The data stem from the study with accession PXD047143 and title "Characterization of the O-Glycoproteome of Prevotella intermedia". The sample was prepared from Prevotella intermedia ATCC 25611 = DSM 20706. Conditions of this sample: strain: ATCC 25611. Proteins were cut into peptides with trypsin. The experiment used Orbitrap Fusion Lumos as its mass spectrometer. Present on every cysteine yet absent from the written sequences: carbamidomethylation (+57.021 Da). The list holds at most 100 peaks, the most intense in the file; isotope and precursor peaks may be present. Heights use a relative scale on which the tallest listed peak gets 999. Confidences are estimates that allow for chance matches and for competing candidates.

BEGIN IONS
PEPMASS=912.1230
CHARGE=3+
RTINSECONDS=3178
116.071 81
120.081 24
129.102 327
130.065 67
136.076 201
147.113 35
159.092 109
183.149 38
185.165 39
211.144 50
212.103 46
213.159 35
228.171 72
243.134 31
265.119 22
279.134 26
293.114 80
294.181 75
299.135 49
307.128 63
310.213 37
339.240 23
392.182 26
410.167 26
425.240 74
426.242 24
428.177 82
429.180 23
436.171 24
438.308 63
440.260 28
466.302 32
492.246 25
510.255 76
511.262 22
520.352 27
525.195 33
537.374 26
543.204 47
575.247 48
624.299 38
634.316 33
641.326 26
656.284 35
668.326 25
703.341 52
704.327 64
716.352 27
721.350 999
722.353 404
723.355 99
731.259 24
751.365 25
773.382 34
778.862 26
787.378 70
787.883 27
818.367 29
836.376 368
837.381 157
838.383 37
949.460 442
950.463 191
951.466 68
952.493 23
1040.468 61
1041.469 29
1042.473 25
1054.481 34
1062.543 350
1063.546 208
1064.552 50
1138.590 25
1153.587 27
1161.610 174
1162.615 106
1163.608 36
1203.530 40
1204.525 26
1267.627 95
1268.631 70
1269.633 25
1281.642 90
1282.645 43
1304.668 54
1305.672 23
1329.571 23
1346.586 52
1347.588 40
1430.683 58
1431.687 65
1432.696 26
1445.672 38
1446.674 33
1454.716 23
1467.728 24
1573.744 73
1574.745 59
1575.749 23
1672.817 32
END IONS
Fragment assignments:
147.11,y1+
294.18,y2+
510.26,y4+
624.30,y5+
721.35,y6+
836.38,y7+
949.46,y8+
1062.54,y9+
1161.61,y10+
1304.67,y11+
1467.73,y12+
228.17,b2+
438.31,b4+
537.37,b5+
952.49,b9+
1138.59,b10+
1267.63,b11+
634.32,b11++
1430.68,b12+
1573.74,b13+
787.38,b13++
1672.82,b14+
129.10,y1-H2O+
492.25,y4-H2O+
703.34,y6-H2O+
704.33,y6-NH3+
818.37,y7-H2O+
211.14,b2-NH3+
520.35,b5-NH3+
778.86,b13-NH3++
185.17,internal-LV-CO
212.10,internal-PN
213.16,internal-LV
243.13,internal-E(me)V
265.12,internal-EY-CO
279.13,internal-YE(me)-CO
293.11,internal-EY
299.14,internal-PNS
307.13,internal-YE(me)
310.21,internal-PLV
339.24,internal-KPL
425.24,internal-PLVD
428.18,internal-PNSE
436.17,internal-EYE(me)
575.25,internal-PNSEF
668.33,internal-PLVDEN
120.08,imm F
136.08,imm Y
159.09,imm W
426.24,internal-PLVD isotope
429.18,internal-PNSE isotope
511.26,y4+ isotope
722.35,y6+ isotope
723.36,y6+ 2nd isotope
787.88,b13++ isotope
837.38,y7+ isotope
838.38,y7+ 2nd isotope
950.46,y8+ isotope
951.47,y8+ 2nd isotope
1063.55,y9+ isotope
1064.55,y9+ 2nd isotope
1162.62,y10+ isotope
1163.61,y10+ 2nd isotope
1268.63,b11+ isotope
1269.63,b11+ 2nd isotope
1305.67,y11+ isotope
1431.69,b12+ isotope
1432.70,b12+ 2nd isotope
1574.75,b13+ isotope
1575.75,b13+ 2nd isotope
Proposed sequence: VKPLVDENGWEYE(me)VLLDPNSEFK [favoured, 70%] or VKPLVDENGWE(me)YEVLLDPNSEFK [outside chance, 10%] or other [outside chance, 20%]
Measured neutral mass: 2733.347 Da